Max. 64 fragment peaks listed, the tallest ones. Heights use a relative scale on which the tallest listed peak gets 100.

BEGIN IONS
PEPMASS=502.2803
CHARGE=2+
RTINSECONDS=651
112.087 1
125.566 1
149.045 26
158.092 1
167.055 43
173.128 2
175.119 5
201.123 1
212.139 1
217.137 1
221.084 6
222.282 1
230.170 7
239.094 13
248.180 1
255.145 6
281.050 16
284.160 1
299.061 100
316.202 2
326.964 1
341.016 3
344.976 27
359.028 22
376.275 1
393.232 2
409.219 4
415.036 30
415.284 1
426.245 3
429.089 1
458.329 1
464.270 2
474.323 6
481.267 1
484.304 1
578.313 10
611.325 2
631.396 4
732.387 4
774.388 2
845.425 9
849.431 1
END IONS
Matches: {"[TMT6plex]-YANPGPR": "very likely, 90%"}
Modified residues: a TMT 6/10/11-plex tag on the N-terminus; Monoisotopic mass: 1002.5450 Da; Backbone bonds with an ion: 5 of 6; Neutral mass: 1002.546 Da; Residues whose order the peaks leave open: P4-G5
Annotated peaks:
112.09: Imm-R-NH3
158.09: y1-NH3
175.12: y1
230.17: whole tag
255.15: y2-NH3
393.23: b1
409.22: y4-NH3
426.25: y4
464.27: b2
578.31: b3
611.33: y6
732.39: b5

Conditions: The sample was taken from Oceanidesulfovibrio marinus. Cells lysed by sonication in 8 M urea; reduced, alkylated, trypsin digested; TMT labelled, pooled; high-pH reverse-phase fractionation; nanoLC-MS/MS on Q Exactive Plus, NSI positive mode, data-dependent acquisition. Sample conditions: run type: fraction series; strain: CS1; material: cells. Digestion enzyme: trypsin. Fragmentation: HCD; instrument: Q Exactive Plus.